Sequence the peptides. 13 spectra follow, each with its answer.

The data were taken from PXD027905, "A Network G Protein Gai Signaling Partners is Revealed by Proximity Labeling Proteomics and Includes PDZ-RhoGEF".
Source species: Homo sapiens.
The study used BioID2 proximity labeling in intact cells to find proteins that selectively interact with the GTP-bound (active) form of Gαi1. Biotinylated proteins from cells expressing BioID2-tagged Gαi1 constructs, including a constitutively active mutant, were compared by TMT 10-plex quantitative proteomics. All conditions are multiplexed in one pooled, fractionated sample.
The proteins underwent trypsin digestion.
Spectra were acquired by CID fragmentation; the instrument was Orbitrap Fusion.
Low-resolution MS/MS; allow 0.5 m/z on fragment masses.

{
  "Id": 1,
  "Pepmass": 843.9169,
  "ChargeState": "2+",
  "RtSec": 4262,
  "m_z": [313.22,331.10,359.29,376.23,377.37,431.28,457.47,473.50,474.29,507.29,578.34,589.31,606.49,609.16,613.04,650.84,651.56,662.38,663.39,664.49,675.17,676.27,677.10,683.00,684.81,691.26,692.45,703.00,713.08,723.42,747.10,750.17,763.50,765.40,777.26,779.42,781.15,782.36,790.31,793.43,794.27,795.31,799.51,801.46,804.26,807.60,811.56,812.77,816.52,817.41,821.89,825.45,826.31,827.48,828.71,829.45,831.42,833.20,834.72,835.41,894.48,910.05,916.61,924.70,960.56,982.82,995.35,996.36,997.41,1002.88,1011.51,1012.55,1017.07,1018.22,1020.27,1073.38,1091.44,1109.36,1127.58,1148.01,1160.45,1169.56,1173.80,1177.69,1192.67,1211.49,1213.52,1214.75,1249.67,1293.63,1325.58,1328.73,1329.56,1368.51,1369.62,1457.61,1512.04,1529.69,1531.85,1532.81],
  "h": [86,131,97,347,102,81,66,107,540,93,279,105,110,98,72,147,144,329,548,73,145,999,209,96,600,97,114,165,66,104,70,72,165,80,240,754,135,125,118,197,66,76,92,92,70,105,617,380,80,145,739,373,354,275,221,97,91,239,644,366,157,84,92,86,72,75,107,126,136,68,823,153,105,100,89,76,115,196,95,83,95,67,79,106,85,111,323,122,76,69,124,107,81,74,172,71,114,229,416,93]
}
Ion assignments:
mz,ion
331.10,a1
359.29,b1 or y1-NH3
376.23,y1
377.37,y1 13C
474.29,b2
578.34,y3
676.27,b4
677.10,b4 13C
692.45,y4
793.43,y5
794.27,y5 13C
834.72,precursor-H2O(2+)
894.48,b6
995.35,b7
1011.51,y7
1012.55,y7 13C
1091.44,b8-H2O
1109.36,b8
1213.52,y9
1293.63,b10-H2O
1328.73,y10
1329.56,y10 13C
Peptide call: [TMT6plex]-EDSDSMTNTTK[TMT6plex], 99%
Cleavages seen: 7 of 10 | Neutral mass: 1685.819 Da | Residues the ladder does not order: S3-D4, S5-M6

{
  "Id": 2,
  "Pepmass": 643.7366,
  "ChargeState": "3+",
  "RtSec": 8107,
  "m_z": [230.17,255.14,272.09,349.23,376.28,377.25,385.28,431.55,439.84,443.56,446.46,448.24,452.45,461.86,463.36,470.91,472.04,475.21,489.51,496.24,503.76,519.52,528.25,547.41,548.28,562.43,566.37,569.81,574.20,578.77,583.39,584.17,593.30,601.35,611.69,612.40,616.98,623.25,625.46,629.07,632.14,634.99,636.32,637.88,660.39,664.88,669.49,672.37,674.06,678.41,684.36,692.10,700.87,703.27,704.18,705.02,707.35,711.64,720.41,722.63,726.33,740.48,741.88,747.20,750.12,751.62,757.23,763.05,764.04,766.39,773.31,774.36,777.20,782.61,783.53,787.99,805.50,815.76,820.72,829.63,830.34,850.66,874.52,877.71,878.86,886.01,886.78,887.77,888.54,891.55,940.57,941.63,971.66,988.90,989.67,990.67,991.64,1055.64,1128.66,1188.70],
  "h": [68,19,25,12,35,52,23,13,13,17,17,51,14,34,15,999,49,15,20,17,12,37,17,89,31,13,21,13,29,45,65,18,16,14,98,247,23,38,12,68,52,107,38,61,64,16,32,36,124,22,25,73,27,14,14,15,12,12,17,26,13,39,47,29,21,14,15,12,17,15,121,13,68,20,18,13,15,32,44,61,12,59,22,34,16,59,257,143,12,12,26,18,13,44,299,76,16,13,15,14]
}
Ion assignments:
mz,ion
272.09,y2
377.25,b1
385.28,y3
448.24,b2
470.91,y6(2+)
547.41,b3
548.28,b3 13C
566.37,y5-NH3
578.77,y8(2+)
583.39,y5
660.39,b4
674.06,b8(2+)
692.10,y10(2+)
722.63,b9(2+)
773.31,b10(2+)
777.20,y12(2+)
829.63,b11(2+)
874.52,b6
940.57,y6
941.63,y6 13C
989.67,b7
990.67,b7 13C
Peptide call: [TMT6plex]-FAVLLTDK[TMT6plex]PTIPR, 99%
Cleavages seen: 11 of 12 | Neutral mass: 1928.188 Da | Residues the ladder does not order: P12-R13

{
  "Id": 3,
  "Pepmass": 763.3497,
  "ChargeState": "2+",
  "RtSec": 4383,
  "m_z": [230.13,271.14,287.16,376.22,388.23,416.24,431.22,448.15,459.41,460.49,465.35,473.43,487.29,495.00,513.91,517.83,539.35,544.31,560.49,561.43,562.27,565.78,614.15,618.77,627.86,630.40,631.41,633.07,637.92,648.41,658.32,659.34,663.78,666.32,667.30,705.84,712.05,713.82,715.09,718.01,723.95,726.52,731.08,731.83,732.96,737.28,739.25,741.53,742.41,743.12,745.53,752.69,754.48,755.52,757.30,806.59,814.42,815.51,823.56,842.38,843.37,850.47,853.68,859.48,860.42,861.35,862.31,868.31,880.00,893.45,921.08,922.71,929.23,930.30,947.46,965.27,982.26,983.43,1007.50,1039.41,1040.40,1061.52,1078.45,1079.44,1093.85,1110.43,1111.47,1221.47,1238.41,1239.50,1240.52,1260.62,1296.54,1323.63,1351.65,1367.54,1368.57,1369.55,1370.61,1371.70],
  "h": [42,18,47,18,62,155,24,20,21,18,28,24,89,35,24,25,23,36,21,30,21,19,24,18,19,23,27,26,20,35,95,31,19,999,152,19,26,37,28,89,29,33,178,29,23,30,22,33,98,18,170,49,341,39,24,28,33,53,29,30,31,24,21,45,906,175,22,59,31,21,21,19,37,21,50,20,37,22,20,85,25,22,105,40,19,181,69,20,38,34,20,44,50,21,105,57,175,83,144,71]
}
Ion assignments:
mz,ion
271.14,y2-NH3
287.16,b1
388.23,a2
416.24,b2
431.22,y3-NH3
448.15,y3
487.29,b3
544.31,b4
630.40,a5
658.32,b5
659.34,b5 13C
666.32,y5
667.30,y5 13C
745.53,b6
754.48,precursor-H2O(2+)
842.38,b7-H2O
843.37,b7-NH3
860.42,b7
861.35,b7 13C
868.31,y7
947.46,b8
1039.41,y9
1040.40,y9 13C
1061.52,b9-NH3
1078.45,b9
1079.44,b9 13C
1110.43,y10
1111.47,y10 13C
1238.41,b10
1323.63,a11
1351.65,b11
Peptide call: [TMT6plex]-GEAGNSDSMC[Carbamidomethyl]LR, 99%
Cleavages seen: 11 of 11 | Neutral mass: 1524.685 Da | Residues the ladder does not order: none

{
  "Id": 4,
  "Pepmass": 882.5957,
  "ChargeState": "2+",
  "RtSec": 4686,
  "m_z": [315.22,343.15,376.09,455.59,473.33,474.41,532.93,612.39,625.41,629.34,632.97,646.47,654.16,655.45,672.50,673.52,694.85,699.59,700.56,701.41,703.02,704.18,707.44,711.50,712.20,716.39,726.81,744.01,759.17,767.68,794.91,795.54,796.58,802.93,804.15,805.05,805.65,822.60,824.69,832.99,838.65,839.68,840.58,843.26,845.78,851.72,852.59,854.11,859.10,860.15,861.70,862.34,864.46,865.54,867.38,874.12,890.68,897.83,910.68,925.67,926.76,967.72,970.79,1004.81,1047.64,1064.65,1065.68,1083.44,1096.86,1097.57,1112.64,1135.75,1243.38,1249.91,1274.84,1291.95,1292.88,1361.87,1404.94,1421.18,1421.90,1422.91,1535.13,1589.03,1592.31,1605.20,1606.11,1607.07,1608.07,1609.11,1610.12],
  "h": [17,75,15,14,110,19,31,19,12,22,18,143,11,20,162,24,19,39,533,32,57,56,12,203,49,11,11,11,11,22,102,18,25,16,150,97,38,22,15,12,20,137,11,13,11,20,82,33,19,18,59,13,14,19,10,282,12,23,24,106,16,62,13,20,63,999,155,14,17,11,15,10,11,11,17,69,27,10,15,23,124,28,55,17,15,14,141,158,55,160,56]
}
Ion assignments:
mz,ion
343.15,b1
473.33,y2
474.41,y2 13C
532.93,y8(2+)
629.34,y3
646.47,b8(2+)
672.50,a2
700.56,b2
701.41,b2 13C
711.50,y9(2+)
822.60,y5-NH3
839.68,y5
840.58,y5 13C
910.68,y6
925.67,b5
926.76,b5 13C
967.72,y7
1047.64,y8-NH3
1064.65,y8
1065.68,y8 13C
1291.95,b8
1292.88,b8 13C
1421.90,y9
1422.91,y9 13C
Peptide call: [TMT6plex]-LK[TMT6plex]PGAPLRPK[TMT6plex], 99%
Cleavages seen: 7 of 9 | Neutral mass: 1763.177 Da | Residues the ladder does not order: P6-L7, P9-K10

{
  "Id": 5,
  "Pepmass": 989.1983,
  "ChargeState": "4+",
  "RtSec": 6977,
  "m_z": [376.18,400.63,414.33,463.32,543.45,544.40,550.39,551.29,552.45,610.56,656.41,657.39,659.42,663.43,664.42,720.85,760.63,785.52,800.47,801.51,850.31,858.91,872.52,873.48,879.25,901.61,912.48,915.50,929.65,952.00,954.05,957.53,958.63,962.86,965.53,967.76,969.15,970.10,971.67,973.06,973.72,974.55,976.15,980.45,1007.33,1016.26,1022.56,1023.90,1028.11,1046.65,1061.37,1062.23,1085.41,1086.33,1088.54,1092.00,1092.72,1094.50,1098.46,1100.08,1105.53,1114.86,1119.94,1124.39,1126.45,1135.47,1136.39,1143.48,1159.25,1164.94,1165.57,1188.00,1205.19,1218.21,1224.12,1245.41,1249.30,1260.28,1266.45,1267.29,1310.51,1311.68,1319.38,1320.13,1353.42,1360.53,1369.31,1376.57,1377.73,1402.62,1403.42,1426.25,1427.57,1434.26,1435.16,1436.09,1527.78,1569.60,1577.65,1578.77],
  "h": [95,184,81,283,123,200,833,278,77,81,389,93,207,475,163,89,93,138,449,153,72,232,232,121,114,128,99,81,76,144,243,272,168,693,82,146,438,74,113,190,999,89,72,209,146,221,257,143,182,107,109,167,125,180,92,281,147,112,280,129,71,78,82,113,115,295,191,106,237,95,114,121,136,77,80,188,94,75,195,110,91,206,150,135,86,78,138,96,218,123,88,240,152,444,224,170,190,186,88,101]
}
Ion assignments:
mz,ion
376.18,y1
414.33,b2
463.32,y2
543.45,b8(2+)
550.39,y3
551.29,y3 13C
656.41,b4
657.39,b4 13C
663.43,y4
664.42,y4 13C
720.85,b11(2+)
800.47,y5
801.51,y5 13C
872.52,b6
873.48,b6 13C
901.61,y6
929.65,b7
1023.90,b16(2+)
1119.94,y18(2+)
1311.68,b10
1376.57,b23(2+)
1434.26,b24(2+)
1577.65,b26(2+)
Peptide call: [TMT6plex]-IALESEGRPEEQM[Oxidation]ESDNC[Carbamidomethyl]SGGDDDWTHLSSK[TMT6plex], 99%
Cleavages seen: 17 of 30 | Neutral mass: 3952.764 Da | Residues the ladder does not order: I1-A2, L3-E4, S5-E6, P9-E10, Q12-M13, E14-D16, N17-D23

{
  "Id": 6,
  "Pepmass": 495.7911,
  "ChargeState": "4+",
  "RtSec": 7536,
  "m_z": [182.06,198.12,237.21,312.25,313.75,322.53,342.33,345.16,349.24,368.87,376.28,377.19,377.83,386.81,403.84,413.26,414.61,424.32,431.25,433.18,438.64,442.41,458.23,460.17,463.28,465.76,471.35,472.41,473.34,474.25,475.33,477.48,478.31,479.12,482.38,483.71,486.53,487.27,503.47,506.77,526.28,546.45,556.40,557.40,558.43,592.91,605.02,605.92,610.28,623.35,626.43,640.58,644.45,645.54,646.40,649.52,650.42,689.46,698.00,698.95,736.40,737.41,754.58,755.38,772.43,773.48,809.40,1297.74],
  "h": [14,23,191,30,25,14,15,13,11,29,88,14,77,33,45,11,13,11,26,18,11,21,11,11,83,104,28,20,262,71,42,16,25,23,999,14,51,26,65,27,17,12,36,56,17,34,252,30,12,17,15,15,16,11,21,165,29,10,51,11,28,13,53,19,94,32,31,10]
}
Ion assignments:
mz,ion
237.21,y2(2+)
376.28,y1
377.19,y1 13C
473.34,y2
474.25,y2 13C
556.40,y8(2+)
557.40,b3
558.43,b3 13C
592.91,b9(2+)
605.02,y9(2+)
649.52,b10(2+)
698.00,b11(2+)
772.43,b5
773.48,b5 13C
Peptide call: [TMT6plex]-VEVSQPEADLPLPK[TMT6plex], 99%
Cleavages seen: 8 of 13 | Neutral mass: 1979.135 Da | Residues the ladder does not order: V1-V3, S4-Q5, E7-D9

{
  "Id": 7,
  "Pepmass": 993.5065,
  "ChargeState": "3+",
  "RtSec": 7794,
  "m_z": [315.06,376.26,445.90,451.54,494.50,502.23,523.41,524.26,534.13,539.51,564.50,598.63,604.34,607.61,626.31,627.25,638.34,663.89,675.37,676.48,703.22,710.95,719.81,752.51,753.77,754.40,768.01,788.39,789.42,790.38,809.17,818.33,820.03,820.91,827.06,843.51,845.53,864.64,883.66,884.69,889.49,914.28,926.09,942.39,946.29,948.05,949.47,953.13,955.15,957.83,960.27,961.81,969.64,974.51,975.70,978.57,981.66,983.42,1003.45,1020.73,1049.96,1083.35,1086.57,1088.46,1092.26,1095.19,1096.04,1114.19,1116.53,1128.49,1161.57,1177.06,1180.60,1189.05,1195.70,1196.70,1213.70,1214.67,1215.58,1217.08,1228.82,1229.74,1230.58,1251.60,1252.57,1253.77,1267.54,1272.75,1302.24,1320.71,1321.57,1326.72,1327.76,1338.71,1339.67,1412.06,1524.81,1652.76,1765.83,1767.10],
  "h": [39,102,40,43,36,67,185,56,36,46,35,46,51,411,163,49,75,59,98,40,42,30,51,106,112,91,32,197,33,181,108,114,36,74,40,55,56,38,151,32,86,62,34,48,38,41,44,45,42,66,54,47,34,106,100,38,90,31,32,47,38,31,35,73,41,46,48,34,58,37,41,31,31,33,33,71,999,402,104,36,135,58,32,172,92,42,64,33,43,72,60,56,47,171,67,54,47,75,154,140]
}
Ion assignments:
mz,ion
376.26,y1
502.23,y6(2+)
523.41,y2
524.26,y2 13C
604.34,b4
607.61,y8(2+)
626.31,b10(2+)
638.34,y3
663.89,y9(2+)
675.37,b5
676.48,b5 13C
752.51,y4
753.77,b12-H2O(2+)
788.39,b6
789.42,b6 13C
820.91,y11(2+)
827.06,b13(2+)
845.53,b7
864.64,y12(2+)
883.66,b14(2+)
889.49,y5
974.51,b8
1003.45,y6
1096.04,y16(2+)
1114.19,b18(2+)
1116.53,y7
1195.70,y8-H2O
1213.70,y8
1214.67,y8 13C
1228.82,b20(2+)
1251.60,b10
1252.57,b10 13C
1302.24,b21(2+)
1326.72,y9
1327.76,y9 13C
1338.71,b11
1339.67,b11 13C
1524.81,b12
1652.76,b13
1765.83,b14
Peptide call: [TMT6plex]-SETGALGENYSWQIPINHNDFK[TMT6plex], 99%
Cleavages seen: 17 of 21 | Neutral mass: 2977.498 Da | Residues the ladder does not order: S1-G4, N9-Y10

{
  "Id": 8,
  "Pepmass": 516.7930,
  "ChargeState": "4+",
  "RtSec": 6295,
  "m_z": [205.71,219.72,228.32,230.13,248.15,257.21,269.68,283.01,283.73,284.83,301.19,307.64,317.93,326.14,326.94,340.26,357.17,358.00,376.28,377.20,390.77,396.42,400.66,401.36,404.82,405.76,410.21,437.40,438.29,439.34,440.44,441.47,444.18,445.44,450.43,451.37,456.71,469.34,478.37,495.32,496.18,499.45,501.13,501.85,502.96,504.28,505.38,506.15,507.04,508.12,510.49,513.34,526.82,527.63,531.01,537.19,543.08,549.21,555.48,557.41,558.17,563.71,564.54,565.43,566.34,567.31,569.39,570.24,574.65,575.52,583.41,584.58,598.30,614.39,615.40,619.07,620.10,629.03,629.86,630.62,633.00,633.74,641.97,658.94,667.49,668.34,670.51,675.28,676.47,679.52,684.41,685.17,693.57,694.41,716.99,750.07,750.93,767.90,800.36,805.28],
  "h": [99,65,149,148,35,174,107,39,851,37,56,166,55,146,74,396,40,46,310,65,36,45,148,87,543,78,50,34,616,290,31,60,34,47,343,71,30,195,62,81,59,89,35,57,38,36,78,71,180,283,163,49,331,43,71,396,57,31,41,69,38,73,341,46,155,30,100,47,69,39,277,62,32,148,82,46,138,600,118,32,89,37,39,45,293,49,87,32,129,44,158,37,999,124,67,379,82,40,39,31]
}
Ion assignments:
mz,ion
257.21,y2(2+)
283.73,b3(2+)
301.19,b1
340.26,b4(2+)
376.28,y1
377.20,y1 13C
404.82,b5(2+)
438.29,b2
450.43,y6(2+)
469.34,b6(2+)
495.32,y2-H2O
507.04,y7(2+)
513.34,y2
526.82,b7(2+)
564.54,y8(2+)
566.34,b3
567.31,b3 13C
583.41,b8(2+)
614.39,y3
629.03,y9(2+)
633.00,b9(2+)
667.49,b10-H2O(2+)
676.47,b10(2+)
679.52,b4
693.57,y10(2+)
750.07,y11(2+)
Peptide call: [TMT6plex]-AHQLEEDIVSVTHK[TMT6plex], 99%
Cleavages seen: 13 of 13 | Neutral mass: 2063.143 Da | Residues the ladder does not order: none

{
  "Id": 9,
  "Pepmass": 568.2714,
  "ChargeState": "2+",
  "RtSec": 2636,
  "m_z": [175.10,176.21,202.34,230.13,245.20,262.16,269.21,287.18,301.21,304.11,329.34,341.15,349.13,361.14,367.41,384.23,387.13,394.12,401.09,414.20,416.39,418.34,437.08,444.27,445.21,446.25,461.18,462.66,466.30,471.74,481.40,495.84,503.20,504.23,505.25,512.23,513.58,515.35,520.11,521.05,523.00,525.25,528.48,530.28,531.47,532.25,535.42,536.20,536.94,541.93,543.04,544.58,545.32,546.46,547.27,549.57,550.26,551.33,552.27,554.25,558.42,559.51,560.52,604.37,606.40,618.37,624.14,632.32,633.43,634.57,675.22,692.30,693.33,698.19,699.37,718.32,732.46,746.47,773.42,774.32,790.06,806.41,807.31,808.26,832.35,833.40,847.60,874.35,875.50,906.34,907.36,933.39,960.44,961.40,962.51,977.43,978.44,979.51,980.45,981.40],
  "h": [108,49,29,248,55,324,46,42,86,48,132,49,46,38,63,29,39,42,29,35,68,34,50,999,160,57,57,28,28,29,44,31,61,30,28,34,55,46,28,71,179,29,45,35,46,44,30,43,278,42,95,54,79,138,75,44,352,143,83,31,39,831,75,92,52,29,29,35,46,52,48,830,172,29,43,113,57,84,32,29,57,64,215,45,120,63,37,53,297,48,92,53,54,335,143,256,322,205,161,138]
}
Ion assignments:
mz,ion
175.10,y1
287.18,y2-NH3
301.21,a1
304.11,y2
329.34,b1
418.34,y3
444.27,b2
445.21,b2 13C
559.51,precursor-H2O(2+)
604.37,b3
675.22,y5-NH3
692.30,y5
693.33,y5 13C
718.32,b4
807.31,y6
808.26,y6 13C
832.35,b5
833.40,b5 13C
961.40,b6
962.51,b6 13C
Peptide call: [TMT6plex]-VDC[Carbamidomethyl]NNER, 99%
Cleavages seen: 6 of 6 | Neutral mass: 1134.528 Da | Residues the ladder does not order: none

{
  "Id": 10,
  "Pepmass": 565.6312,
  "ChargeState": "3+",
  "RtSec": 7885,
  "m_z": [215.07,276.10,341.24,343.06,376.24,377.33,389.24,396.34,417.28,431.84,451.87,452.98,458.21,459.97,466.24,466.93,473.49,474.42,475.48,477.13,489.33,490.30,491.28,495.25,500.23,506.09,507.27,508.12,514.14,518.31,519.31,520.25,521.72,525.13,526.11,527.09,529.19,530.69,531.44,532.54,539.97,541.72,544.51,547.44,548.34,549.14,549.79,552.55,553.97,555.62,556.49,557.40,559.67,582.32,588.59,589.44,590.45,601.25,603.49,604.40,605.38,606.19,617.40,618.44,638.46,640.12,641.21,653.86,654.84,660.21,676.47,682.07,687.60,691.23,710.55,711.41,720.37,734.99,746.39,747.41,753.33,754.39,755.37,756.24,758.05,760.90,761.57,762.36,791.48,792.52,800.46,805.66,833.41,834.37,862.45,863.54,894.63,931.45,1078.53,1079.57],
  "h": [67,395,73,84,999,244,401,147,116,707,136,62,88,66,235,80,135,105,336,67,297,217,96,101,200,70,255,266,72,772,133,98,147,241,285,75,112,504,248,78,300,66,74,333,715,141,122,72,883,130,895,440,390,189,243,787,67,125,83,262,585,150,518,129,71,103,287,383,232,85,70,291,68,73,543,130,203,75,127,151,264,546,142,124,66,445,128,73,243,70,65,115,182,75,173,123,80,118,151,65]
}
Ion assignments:
mz,ion
276.10,y2
389.24,y3
417.28,y7(2+)
431.84,b6(2+)
475.48,b7(2+)
518.31,y4
519.31,y4 13C
529.19,b3
539.97,b8(2+)
559.67,precursor-H2O(3+)
589.44,b9(2+)
617.40,y5
618.44,y5 13C
653.86,b10(2+)
676.47,b4
710.55,b11(2+)
746.39,y6
760.90,b12(2+)
791.48,b5
792.52,b5 13C
833.41,y7
834.37,y7 13C
862.45,b6
863.54,b6 13C
1078.53,b8
1079.57,b8 13C
Peptide call: [TMT6plex]-ELGFDASEVELTR, 90%
Cleavages seen: 10 of 12 | Neutral mass: 1693.872 Da | Residues the ladder does not order: E1-G3

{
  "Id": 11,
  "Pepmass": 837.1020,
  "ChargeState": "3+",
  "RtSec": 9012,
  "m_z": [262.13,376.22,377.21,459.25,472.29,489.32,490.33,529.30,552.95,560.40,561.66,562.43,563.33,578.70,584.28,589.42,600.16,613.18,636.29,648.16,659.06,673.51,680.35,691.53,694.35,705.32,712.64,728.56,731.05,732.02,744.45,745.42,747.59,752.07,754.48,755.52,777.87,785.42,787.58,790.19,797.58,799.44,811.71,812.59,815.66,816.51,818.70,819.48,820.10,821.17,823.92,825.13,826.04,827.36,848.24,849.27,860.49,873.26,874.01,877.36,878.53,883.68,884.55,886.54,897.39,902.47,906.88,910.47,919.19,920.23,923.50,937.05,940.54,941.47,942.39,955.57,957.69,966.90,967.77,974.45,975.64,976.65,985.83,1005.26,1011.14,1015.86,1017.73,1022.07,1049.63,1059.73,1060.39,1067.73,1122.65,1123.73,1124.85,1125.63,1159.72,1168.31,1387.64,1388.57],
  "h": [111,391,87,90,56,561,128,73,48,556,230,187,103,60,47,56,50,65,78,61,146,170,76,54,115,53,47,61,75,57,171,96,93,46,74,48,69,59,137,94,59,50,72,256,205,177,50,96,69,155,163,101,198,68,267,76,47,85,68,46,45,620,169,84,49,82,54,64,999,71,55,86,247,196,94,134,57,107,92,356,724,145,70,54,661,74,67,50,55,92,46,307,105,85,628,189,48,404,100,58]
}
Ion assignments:
mz,ion
262.13,y2
472.29,y4-NH3
489.32,y4
490.33,y4 13C
529.30,b3
560.40,y5
673.51,y6
744.45,y7
745.42,y7 13C
754.48,b5
785.42,y15(2+)
797.58,y8-H2O
812.59,b12(2+)
815.66,y8
848.24,b13(2+)
883.68,b14(2+)
886.54,y9
919.19,b15(2+)
923.50,b6-NH3
940.54,b6
957.69,y10
975.64,b16(2+)
1011.14,b17(2+)
1124.85,b19(2+)
1168.31,b20(2+)
Peptide call: [TMT6plex]-ALDPQWPWAEEAAAALANLSR, 90%
Cleavages seen: 12 of 20 | Neutral mass: 2508.284 Da | Residues the ladder does not order: A1-D3, P4-Q5, P7-E11, N18-L19

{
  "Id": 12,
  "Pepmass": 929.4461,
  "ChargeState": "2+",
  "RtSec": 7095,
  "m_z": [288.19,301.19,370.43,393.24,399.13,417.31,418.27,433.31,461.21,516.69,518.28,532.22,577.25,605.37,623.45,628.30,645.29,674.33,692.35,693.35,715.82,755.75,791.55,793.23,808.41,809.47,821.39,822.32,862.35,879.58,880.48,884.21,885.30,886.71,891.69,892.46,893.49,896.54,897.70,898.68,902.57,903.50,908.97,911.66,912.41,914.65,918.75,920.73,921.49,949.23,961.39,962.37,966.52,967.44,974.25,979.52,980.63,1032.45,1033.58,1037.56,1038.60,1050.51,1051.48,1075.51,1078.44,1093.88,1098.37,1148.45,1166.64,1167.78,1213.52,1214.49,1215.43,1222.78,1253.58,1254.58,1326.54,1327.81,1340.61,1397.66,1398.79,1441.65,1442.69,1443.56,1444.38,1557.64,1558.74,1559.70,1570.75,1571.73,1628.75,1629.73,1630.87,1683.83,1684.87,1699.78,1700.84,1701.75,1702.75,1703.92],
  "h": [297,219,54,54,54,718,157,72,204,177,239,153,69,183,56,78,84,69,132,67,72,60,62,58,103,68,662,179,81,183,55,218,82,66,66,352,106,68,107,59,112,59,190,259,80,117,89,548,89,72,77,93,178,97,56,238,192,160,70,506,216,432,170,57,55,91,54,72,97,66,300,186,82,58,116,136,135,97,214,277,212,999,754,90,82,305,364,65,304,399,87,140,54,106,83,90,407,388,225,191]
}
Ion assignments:
mz,ion
288.19,y2
301.19,b1
417.31,y3
418.27,y3 13C
433.31,a2
461.21,b2
518.28,b3
532.22,y4
577.25,a4
605.37,b4
628.30,y5-NH3
645.29,y5
674.33,b5-H2O
692.35,b5
693.35,b5 13C
791.55,y6-NH3
808.41,y6
809.47,y6 13C
821.39,b6
822.32,b6 13C
879.58,y7
880.48,y7 13C
892.46,b7
893.49,b7 13C
920.73,precursor-H2O(2+)
961.39,b8-H2O
966.52,y8
967.44,y8 13C
979.52,b8
1032.45,b9-H2O
1033.58,b9-H2O 13C
1037.56,y9
1038.60,y9 13C
1050.51,b9
1051.48,b9 13C
1166.64,y10
1167.78,y10 13C
1213.52,b10
1214.49,b10 13C
1253.58,y11
1326.54,b11
1340.61,y12
1397.66,y13
1398.79,y13 13C
1441.65,b12
1442.69,b12 13C
1557.64,y14
1558.74,y14 13C
1570.75,b13
1683.83,b14
1684.87,b14 13C
Peptide call: [TMT6plex]-AC[Carbamidomethyl]GSSEASAYLDELR, 99%
Cleavages seen: 14 of 14 | Neutral mass: 1856.878 Da | Residues the ladder does not order: none

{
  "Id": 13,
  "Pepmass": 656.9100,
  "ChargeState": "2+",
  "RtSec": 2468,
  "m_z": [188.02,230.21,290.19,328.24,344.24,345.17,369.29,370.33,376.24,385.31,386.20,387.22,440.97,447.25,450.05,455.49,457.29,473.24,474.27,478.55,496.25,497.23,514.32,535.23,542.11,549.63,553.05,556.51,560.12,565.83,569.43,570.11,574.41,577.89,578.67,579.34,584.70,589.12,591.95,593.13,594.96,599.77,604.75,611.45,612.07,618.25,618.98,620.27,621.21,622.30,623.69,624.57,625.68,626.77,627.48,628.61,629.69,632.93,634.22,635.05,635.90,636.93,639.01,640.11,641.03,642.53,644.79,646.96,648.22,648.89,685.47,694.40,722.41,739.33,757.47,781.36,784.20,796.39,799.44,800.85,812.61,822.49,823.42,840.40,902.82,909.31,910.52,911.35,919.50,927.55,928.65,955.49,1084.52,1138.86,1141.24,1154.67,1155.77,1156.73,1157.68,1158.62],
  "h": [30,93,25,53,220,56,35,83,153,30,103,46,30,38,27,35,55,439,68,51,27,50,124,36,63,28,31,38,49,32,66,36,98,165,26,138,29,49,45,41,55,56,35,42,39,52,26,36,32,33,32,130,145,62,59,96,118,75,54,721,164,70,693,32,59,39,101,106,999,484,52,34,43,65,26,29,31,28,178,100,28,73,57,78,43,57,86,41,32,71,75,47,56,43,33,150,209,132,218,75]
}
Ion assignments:
mz,ion
370.33,b4(2+)
376.24,y1
386.20,b1
473.24,y2
474.27,y2 13C
496.25,b2-H2O
497.23,b2-NH3
514.32,b2
574.41,y3
611.45,b3
648.22,precursor-H2O(2+)
648.89,precursor-NH3(2+)
722.41,b4-NH3
739.33,b4
799.44,y5
822.49,b5-H2O
840.40,b5
910.52,y6-NH3
911.35,y6-NH3 13C
919.50,b6-H2O
927.55,y6
Peptide call: [TMT6plex]-RQPQTPK[TMT6plex], 98%
Cleavages seen: 6 of 6 | Neutral mass: 1311.805 Da | Residues the ladder does not order: none